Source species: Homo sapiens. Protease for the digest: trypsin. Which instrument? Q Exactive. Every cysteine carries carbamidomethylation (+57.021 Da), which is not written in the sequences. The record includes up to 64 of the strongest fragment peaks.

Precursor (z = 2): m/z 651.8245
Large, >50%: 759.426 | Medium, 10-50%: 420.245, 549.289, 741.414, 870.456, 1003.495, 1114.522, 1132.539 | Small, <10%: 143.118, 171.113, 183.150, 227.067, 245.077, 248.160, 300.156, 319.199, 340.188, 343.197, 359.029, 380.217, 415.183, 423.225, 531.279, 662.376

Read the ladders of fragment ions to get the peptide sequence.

The precursor is at m/z 651.8245, its charge is 2+, and its neutral mass is 1301.634 Da.

y series, read from the C-terminus, beginning at water plus a proton (19.018):
y2 248.160: +229.142 = possibly K + T
y3 319.199: +71.039 = A
y4 420.245: +101.046 = T
y5 549.289: +129.044 = E
y6 662.376: +113.087 = L/I
y7 759.426: +97.050 = P
y9 1003.495: +244.069 = possibly D + E, or M(+15.99) + P
y10 1132.539: +129.044 = E
From the end of the y ladder to the whole peptide (MH+): 170.10 = possibly A + V, or G + L/I

Here is the b series, read from the N-terminus and starting from a proton (1.007):
b2 171.113: +170.106 = possibly A + V, or G + L/I
b3 300.156: +129.043 = E
b4 415.183: +115.027 = D

b 415.183 plus y 759.426 differs from the neutral mass plus two protons by 129.04 = E

So far the sequence reads [170.106]EDEPLETA[229.142], with masses in place of the unread parts. L = Leu or Ile.

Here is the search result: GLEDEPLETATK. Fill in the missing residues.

170.106 Da is GL, whose residues add up to 170.106.
229.142 Da is TK, whose residues add up to 229.143.
The peptide's calculated mass is 1301.635 Da.

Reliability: 99%
Fragment ions:
  248.160 y2
  319.199 y3
  420.245 y4
  549.289 y5
  662.376 y6
  759.426 y7
  380.217 y7(2+)
  1003.495 y9
  1132.539 y10
  171.113 b2
  300.156 b3
  415.183 b4
  531.279 y5-H2O
  741.414 y7-H2O
  870.456 y8-H2O
  1114.522 y10-H2O
  143.118 a2
  227.067 internal ED-H2O
  245.077 internal ED
  340.188 internal EPL